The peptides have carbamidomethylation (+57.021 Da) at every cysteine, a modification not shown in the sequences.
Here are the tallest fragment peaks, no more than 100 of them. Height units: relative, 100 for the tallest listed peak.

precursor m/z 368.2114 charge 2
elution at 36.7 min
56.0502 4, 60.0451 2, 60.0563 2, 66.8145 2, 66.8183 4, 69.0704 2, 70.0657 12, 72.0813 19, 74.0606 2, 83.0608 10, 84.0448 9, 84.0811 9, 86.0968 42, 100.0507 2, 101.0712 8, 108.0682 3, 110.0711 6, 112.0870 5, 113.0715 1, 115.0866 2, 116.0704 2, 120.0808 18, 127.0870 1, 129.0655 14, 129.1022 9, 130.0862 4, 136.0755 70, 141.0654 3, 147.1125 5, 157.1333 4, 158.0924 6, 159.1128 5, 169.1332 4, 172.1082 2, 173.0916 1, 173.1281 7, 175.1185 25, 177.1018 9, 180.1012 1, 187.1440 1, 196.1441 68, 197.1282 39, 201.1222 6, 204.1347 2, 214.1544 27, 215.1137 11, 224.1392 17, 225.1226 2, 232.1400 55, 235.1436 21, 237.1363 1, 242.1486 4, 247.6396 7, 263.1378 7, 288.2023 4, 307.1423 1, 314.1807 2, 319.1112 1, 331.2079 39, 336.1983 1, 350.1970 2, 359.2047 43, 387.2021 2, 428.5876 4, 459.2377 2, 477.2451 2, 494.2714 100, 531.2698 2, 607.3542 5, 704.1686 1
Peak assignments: no ion series assigned
Putative IDs: unknown
Neutral mass: 734.408 Da

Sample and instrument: organism=Mus musculus. Experimental condition: strain: Pkd1 flox/flox; Pax8rtTA; TetOCre; material: primary kidney cell culture; extract: anti-Anks3 immunoprecipitate, 75 kDa gel band. The proteins were cleaved with trypsin. Which instrument? Q Exactive Plus.